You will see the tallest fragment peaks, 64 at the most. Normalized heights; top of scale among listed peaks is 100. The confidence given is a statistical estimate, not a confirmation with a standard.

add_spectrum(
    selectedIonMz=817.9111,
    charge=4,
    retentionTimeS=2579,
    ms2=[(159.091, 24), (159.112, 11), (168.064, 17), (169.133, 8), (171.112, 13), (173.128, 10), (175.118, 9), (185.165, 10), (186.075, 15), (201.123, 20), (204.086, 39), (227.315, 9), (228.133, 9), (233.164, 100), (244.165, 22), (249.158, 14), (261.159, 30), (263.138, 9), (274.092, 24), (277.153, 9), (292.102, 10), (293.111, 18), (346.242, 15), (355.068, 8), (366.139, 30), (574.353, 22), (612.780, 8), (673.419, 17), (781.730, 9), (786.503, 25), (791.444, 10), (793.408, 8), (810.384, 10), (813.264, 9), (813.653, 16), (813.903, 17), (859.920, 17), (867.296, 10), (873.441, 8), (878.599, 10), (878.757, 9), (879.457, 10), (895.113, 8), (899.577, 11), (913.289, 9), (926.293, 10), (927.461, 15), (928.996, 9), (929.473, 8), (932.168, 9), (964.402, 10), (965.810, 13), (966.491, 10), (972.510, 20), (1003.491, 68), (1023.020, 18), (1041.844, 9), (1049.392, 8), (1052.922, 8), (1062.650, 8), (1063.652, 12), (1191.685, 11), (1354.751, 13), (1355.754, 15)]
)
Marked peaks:
ion	m/z
y3	346.242
y5	574.353
y6	673.419
y7	786.503
y8	899.577
y9	1062.650
y10	1191.685
y11	1354.751
y14(2+)	791.444
y17(2+)	928.996
y18(2+)	972.510
y19(2+)	1023.020
y27(3+)	1003.491
b2	261.159
b10(2+)	612.780
y2-NH3	201.123
a2	233.164
parent-NH3(4+)	813.653
int(GI)	171.112
int(IN)	228.133
int(YI-CO)	249.158
int(YI)	277.153
int(YE)	293.111
parent-NH3(4+) iso1	813.903
y11 iso1	1355.754
Ranked matches:
1. FINDYGTHYITSGSMGGIYEYILVIDKAK - probable
Mods: none
Theoretical neutral mass: 3267.6162 Da
Error: -0.3 ppm
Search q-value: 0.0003

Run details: The sample: material: plasma. Protease used: trypsin. Fragmentation by HCD.